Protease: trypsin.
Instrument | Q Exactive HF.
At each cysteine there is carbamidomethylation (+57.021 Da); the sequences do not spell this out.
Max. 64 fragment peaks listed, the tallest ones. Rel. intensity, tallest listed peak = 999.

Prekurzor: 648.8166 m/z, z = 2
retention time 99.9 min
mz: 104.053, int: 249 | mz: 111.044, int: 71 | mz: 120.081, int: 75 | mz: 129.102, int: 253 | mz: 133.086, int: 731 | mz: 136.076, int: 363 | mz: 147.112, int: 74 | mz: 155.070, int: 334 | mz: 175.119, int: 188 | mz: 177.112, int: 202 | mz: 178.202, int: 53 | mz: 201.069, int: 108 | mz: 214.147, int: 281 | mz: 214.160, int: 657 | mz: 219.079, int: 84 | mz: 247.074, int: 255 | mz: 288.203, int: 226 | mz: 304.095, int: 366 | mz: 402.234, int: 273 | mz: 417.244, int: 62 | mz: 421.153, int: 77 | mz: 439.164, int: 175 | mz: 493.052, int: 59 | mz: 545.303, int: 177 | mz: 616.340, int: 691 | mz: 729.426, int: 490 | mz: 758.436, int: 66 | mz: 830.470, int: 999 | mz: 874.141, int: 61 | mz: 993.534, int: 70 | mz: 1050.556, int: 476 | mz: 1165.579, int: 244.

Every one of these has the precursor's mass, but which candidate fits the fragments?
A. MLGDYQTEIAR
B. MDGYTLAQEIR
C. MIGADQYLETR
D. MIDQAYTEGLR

The answer is B, MDGYTLAQEIR. The b and y ions that match come to 2 for A, 12 for B, 2 for C and 3 for D.

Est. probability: 99%
Peaks accounted for: [(175.119, "y1"), (288.203, "y2"), (417.244, "y3"), (545.303, "y4"), (616.340, "y5"), (729.426, "y6"), (830.470, "y7"), (993.534, "y8"), (1050.556, "y9"), (1165.579, "y10"), (247.074, "b2"), (304.095, "b3"), (219.079, "a2"), (104.053, "immonium M"), (136.076, "immonium Y")]